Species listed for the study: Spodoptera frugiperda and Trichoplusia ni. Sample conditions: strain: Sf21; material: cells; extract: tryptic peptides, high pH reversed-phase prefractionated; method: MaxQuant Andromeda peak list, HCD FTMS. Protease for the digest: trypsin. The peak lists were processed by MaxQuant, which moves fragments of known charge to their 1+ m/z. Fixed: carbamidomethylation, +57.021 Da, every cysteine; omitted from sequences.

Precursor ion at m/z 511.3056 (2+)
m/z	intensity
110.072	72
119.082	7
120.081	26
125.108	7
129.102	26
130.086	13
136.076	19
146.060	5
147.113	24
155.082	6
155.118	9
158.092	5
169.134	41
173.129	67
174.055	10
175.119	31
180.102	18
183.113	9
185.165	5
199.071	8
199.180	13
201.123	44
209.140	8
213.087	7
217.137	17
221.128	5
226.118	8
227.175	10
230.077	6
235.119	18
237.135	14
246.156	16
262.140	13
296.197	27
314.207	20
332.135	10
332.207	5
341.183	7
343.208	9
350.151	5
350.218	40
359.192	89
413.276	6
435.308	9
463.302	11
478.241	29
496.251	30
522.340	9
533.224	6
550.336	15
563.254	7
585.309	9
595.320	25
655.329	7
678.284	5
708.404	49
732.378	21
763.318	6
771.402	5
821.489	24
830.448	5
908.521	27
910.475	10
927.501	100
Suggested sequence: LSILVHPDK
P(correct): 0.99
PTMs: none; Formula: C47H80N12O13; Mass error: -0.1 ppm; Bond coverage: 8 of 8; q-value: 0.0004; Precursor neutral mass: 1020.597 Da
Interpreted peaks:
- y3, 359.192
- imm(H), 110.072
- a2, 173.129
- y6, 708.404
- b2, 201.123
- LVH internal, 350.218
- y4, 496.251
- y4-H2O, 478.241
- b3-H2O, 296.197
- y8, 908.521
- y1-H2O, 129.102
- y5, 595.320
- y1, 147.113
- y7, 821.489
- b3, 314.207
- HP internal, 235.119
- VH internal, 237.135
- IL-CO internal, 199.180
- y2, 262.140
- y1-NH3, 130.086
- ILVH internal, 463.302
- IL internal, 227.175
- b2-H2O, 183.113
- VH-CO internal, 209.140
- PD internal, 213.087
- y3-H2O, 341.183
- SILV internal, 413.276